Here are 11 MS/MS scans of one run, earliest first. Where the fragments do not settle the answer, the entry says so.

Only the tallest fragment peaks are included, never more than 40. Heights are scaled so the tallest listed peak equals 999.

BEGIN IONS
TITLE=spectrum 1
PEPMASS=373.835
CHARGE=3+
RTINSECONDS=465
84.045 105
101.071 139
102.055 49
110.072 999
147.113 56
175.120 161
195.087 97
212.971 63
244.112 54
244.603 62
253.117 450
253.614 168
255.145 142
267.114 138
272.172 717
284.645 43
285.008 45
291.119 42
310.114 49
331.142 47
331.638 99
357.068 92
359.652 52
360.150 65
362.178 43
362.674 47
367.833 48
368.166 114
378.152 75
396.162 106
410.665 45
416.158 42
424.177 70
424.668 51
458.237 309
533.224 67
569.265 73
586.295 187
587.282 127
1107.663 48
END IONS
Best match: HGNSHQ(+0.98)GEPR, confident, 99%
Fragment ions: 84.045 immonium E-H2O; 102.055 immonium E; 110.072 immonium H; 175.120 y1; 195.087 b2; 255.145 y2-NH3; 267.114 b5(2+); 272.172 y2; 291.119 b3-H2O; 331.638 b6(2+); 360.150 b7(2+); 362.674 y6(2+); 367.833 parent-H2O(3+); 368.166 parent-NH3(3+); 378.152 b4-H2O; 396.162 b4; 416.158 b8-NH3(2+); 424.668 b8(2+); 458.237 y4; 533.224 b5; 569.265 y5-H2O; 587.282 y5

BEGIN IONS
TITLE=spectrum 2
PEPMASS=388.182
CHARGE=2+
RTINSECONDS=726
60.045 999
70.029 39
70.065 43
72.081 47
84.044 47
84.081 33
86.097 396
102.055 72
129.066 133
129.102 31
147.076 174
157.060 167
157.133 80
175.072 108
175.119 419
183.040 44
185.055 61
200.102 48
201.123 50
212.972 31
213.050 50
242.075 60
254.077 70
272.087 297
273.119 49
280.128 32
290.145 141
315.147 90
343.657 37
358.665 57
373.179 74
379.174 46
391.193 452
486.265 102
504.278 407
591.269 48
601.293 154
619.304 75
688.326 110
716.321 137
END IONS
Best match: SSD(-18.01)LTDR, leaning, 70% / SS(-18.01)DLTDR, doubtful, 15%
The site of the modification is ambiguous.
Fragment ions under the best match: 60.045 a1; 86.097 immonium L/I; 147.076 a2; 157.060 b2-H2O; 175.072 b2; 175.119 y1; 185.055 internal-SD(-18.01); 254.077 b3-H2O; 272.087 b3; 273.119 y2-NH3; 290.145 y2; 373.179 y3-H2O; 379.174 parent-H2O(2+); 391.193 y3; 486.265 y4-H2O; 504.278 y4; 601.293 y5; 688.326 y6

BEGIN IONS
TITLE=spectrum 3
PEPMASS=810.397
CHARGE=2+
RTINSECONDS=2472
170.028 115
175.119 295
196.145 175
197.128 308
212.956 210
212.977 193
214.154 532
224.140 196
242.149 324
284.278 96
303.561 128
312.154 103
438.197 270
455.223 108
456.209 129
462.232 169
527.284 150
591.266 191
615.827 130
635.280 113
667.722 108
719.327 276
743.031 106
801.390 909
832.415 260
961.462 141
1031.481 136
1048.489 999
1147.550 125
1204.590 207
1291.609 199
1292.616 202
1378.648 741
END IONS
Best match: QLSSGVSEIQQ(+0.98)TADR, fairly confident, 90% / QLSSGVSEIQ(+0.98)QTADR, doubtful, 5%
The site of the modification is ambiguous.
Fragment ions under the best match: 175.119 y1; 214.154 a2; 224.140 b2-H2O; 242.149 b2; 312.154 b3-NH3; 455.223 b5-H2O; 456.209 b5-NH3; 462.232 y4; 591.266 y5; 719.327 y6; 801.390 parent-H2O(2+); 832.415 y7; 961.462 y8; 1031.481 y9-NH3; 1048.489 y9; 1147.550 y10; 1204.590 y11; 1291.609 y12; 1292.616 y12 M+1; 1378.648 y13

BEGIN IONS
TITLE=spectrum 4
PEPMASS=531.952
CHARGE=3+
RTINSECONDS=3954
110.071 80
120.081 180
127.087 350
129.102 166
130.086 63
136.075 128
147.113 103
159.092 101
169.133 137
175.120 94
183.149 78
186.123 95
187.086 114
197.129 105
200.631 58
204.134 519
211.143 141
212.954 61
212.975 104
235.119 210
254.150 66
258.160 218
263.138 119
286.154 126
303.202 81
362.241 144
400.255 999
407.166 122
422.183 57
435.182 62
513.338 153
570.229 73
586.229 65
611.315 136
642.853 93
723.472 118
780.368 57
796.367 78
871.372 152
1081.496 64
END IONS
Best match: VWPH(+15.99)GDYPLIPVGK, tentative, 40% / VWP(+15.99)HGDYPLIPVGK, doubtful, 25% / VW(+15.99)PHGDYPLIPVGK, doubtful, 10%
The site of the modification is ambiguous.
Fragment ions under the best match: 110.071 immonium H; 129.102 y1-H2O; 130.086 y1-NH3; 136.075 immonium Y; 147.113 y1; 159.092 immonium W; 169.133 internal-PV-CO; 183.149 internal-PL-CO; 186.123 y2-H2O; 197.129 internal-PV; 200.631 y4(2+); 204.134 y2; 211.143 internal-PL; 254.150 internal-PVG; 258.160 a2; 286.154 b2; 303.202 y3; 362.241 y7(2+); 400.255 y4; 513.338 y5; 723.472 y7; 871.372 b7

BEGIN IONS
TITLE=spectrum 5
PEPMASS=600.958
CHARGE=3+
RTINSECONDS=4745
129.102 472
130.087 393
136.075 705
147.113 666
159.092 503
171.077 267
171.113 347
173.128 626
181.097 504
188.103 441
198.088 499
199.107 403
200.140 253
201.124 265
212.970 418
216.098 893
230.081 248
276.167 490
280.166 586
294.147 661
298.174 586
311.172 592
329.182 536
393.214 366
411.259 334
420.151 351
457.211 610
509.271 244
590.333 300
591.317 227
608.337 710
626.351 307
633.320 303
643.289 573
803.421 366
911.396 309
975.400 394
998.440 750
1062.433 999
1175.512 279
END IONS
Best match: NTLPTVISNW(+31.99)WYM(+15.99)K, fairly confident, 85%
Fragment ions: 129.102 y1-H2O; 130.087 y1-NH3; 136.075 immonium Y; 147.113 y1; 159.092 immonium W; 171.113 internal-PT-CO; 173.128 internal-TV-CO; 181.097 internal-PT-H2O; 188.103 a2; 198.088 b2-H2O; 199.107 internal-PT; 201.124 internal-TV; 216.098 b2; 280.166 internal-PTV-H2O; 294.147 y2; 298.174 internal-PTV; 311.172 b3-H2O; 329.182 b3; 393.214 y3-CH4SO; 411.259 internal-LPTV; 420.151 internal-SNW(+31.99); 457.211 y3; 509.271 b5-H2O; 608.337 b6-H2O; 626.351 b6; 643.289 y4; 975.400 y6; 998.440 y7-CH4SO; 1062.433 y7; 1175.512 y8

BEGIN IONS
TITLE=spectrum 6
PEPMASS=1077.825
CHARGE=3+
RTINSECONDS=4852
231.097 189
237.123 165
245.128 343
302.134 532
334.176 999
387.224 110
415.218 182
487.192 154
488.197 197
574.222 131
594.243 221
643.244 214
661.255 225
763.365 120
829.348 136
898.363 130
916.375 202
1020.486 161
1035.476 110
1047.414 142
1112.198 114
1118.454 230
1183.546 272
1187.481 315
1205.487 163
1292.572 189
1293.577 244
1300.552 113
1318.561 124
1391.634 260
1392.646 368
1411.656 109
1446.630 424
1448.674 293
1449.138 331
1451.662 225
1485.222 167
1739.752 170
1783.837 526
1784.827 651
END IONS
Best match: DSFHSSPASMASLQPTSSDIYRDPFGNPFA with an M+2 precursor, confident, 99%
Fragment ions: 237.123 y2; 245.128 internal-PF; 334.176 y3; 487.192 b4; 488.197 internal-PTSSD; 574.222 b5; 594.243 b12-H2O(2+); 643.244 b6-H2O; 661.255 b6; 829.348 b8; 898.363 b9-H2O; 916.375 b9; 1020.486 y9; 1047.414 b10; 1118.454 b11; 1183.546 y10; 1187.481 b12-H2O; 1205.487 b12; 1300.552 b13-H2O; 1318.561 b13; 1391.634 b26(2+); 1411.656 y12; 1446.630 b14; 1783.837 y16; 1784.827 y16 M+1

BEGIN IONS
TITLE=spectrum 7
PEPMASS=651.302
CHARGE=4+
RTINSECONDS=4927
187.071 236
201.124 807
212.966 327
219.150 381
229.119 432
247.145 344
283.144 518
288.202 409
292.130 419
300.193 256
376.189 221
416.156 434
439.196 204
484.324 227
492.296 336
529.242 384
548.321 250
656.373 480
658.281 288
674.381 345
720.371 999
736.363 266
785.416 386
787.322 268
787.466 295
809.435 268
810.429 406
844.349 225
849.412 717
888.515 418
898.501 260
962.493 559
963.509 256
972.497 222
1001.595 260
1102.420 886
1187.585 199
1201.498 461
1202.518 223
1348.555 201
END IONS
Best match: DYHIEEGEEVFYQLEGDM(+15.99)LLR with an M+1 precursor, confident, 99%
Fragment ions: 187.071 internal-EG; 201.124 internal-EV-CO; 219.150 internal-VF-CO; 229.119 internal-EV; 247.145 internal-VF; 288.202 y2; 292.130 internal-YQ; 416.156 b3; 439.196 internal-FYQ; 484.324 y4-CH4SO; 529.242 b4; 548.321 y4; 656.373 y6-CH4SO; 658.281 b5; 720.371 y6; 785.416 y7-CH4SO; 787.322 b6; 844.349 b7; 849.412 y7; 898.501 y8-CH4SO; 962.493 y8; 1102.420 b9; 1201.498 b10; 1348.555 b11

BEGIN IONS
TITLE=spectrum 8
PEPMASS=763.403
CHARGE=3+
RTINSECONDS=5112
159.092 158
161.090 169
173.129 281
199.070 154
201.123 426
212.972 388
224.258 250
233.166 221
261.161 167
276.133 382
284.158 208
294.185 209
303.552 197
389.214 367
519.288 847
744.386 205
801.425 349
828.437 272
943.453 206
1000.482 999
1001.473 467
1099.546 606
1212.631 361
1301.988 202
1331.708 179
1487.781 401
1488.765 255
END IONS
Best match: LSTSEGLIFQLVGDATHPQFK, fairly confident, 90%
Fragment ions: 173.129 a2; 201.123 b2; 233.166 internal-IF-CO; 261.161 internal-IF; 276.133 internal-FQ; 284.158 b3-H2O; 294.185 y2; 519.288 y4; 744.386 y13(2+); 801.425 b8; 828.437 y7; 943.453 y8; 1000.482 y9; 1099.546 y10; 1212.631 y11; 1487.781 y13

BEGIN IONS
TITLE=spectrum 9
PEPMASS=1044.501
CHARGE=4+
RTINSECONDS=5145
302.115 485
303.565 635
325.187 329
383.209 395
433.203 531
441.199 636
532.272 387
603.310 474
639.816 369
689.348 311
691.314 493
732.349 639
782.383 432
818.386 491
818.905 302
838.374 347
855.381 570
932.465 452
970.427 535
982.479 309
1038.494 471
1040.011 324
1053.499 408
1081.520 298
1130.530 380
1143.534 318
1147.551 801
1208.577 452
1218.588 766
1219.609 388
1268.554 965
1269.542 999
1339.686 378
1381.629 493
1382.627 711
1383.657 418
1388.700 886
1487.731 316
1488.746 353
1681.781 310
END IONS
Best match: WDLPEVDPETMQTSEPWVFAGGDVVGIANTTVEAVNDGK with an M+1 precursor, fairly confident, 90%
Fragment ions: 302.115 b2; 383.209 internal-PWV; 433.203 y4; 441.199 internal-PEVD; 532.272 y5; 603.310 y6; 732.349 y7; 855.381 b7; 932.465 y9; 1130.530 y11-NH3; 1147.551 y11; 1218.588 y12; 1388.700 y14; 1487.731 y29-H2O(2+)

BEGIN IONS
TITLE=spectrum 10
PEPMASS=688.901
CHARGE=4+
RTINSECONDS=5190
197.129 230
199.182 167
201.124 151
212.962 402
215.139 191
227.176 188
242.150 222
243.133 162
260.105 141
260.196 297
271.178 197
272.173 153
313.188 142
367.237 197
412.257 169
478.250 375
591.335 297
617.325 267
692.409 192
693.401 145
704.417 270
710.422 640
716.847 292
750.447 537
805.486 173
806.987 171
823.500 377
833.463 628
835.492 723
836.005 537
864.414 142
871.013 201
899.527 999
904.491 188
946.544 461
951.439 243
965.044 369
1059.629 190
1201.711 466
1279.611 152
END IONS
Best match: QLAVLGAGLMGAGIAQVSVDKGLQTILK with an M+1 precursor, fairly confident, 90%
Fragment ions: 197.129 internal-TI-H2O; 199.182 internal-IL-CO; 215.139 internal-TI; 227.176 internal-IL; 242.150 b2; 260.105 internal-MGA; 260.196 y2; 313.188 b3; 412.257 b4; 692.409 b8-H2O; 693.401 b8-NH3; 710.422 b8; 750.447 y14(2+); 805.486 b9-H2O; 806.987 y15(2+); 823.500 b9; 835.492 y16(2+); 871.013 y17(2+); 899.527 y18(2+); 965.044 y19(2+); 1201.711 y11

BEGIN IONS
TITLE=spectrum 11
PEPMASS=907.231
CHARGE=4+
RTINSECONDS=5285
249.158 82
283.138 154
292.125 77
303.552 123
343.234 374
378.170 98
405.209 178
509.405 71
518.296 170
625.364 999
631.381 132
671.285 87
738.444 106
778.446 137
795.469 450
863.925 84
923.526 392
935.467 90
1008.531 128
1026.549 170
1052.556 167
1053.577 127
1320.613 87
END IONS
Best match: LYQLLFFTLPGTPVFSYGDEIGLEGAGLPGQPVK with an M+2 precursor, fairly confident, 90%
Fragment ions: 249.158 a2; 283.138 internal-PGQ; 292.125 internal-YQ; 343.234 y3; 405.209 b3; 518.296 b4; 625.364 y6; 631.381 b5; 738.444 y7; 778.446 b6; 795.469 y8; 923.526 y10; 935.467 y19-NH3(2+); 1026.549 b8; 1052.556 y11

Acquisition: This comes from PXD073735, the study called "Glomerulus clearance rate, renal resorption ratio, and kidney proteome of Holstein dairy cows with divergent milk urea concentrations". The sample was prepared from Bos taurus. Sample conditions: strain: German Holstein; material: kidney cortex and medulla; medium: total mixed ration, 15% crude protein. The digest was prepared with trypsin. Run on Q Exactive HF.